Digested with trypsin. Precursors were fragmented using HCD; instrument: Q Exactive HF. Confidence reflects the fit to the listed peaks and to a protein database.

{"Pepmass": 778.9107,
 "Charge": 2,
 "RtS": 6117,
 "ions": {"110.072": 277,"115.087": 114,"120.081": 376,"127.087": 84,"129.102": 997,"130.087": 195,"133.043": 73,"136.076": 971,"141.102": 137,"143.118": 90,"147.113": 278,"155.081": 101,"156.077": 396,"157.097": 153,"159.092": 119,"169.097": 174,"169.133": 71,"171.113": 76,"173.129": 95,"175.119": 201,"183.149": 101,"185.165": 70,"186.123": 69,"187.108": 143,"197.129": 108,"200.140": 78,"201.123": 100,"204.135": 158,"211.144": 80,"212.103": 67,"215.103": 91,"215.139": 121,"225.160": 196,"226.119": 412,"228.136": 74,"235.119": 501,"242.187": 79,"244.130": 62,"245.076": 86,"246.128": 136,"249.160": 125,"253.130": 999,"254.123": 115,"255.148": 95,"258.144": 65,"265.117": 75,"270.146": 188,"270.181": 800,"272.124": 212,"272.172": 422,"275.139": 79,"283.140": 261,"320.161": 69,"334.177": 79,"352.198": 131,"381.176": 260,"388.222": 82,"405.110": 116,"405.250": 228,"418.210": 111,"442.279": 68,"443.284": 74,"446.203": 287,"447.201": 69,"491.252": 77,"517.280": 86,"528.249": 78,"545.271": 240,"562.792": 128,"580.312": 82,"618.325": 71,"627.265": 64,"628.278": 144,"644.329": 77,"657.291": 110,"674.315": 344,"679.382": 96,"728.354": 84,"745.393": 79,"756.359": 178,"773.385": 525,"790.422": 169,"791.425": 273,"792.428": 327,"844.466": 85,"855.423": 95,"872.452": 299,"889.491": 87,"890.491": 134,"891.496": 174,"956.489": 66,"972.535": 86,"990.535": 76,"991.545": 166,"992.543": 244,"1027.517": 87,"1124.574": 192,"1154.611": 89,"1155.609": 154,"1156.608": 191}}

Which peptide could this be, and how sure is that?
VGLYPANYVEVVPH, 99%

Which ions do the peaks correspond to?
253.13 (y2); 129.10 (a2); 136.08 (immonium Y); 270.18 (b3); 235.12 (y2-H2O); 156.08 (y1); 674.32 (int. PANYVE); 446.20 (int. YPAN); 110.07 (immonium H); 283.14 (int. PAN); 545.27 (int. PANYV); 1124.57 (y10); 157.10 (b2); 352.20 (y3); 562.79 (y10(2+)); 679.38 (y6); 1027.52 (y9); 580.31 (y5); 242.19 (a3); 334.18 (int. GLY); 644.33 (y11(2+)); 491.25 (int. YVEV); 956.49 (y8)

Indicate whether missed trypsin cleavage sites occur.
Zero.

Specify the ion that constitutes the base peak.
Ion: y2. m/z: 253.130. Corresponds to the last 2 residues (PH), charge 1+.

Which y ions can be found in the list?
y1, y2, y3, y5, y6, y8, y9, y10 and y11.